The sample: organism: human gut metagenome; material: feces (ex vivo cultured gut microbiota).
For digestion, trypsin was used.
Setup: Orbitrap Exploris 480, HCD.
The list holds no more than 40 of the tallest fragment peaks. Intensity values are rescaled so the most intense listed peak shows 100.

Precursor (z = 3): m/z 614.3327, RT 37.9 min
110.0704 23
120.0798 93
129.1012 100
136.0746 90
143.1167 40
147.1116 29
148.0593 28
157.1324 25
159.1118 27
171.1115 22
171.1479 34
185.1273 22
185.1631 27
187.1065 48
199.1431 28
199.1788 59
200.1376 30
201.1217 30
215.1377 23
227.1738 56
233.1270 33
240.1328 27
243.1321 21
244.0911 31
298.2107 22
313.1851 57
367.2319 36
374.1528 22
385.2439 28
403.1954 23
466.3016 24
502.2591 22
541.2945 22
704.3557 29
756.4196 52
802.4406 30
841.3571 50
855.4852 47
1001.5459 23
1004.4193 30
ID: SPDKIYPGQVLRIPEE (probable, 90%)
Mods: none
Mass error: +1.7 ppm
Matched intensity: 20%
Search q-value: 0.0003
Order taken from the database: S1-I5, P7-Q9, L11-I13, P14-E15
Peak annotations:
* 136.0746 = immonium Y
* 148.0593 = y1
* 374.1528 = y3
* 541.2945 = b5
* 704.3557 = b6
* 756.4196 = y6
* 855.4852 = y7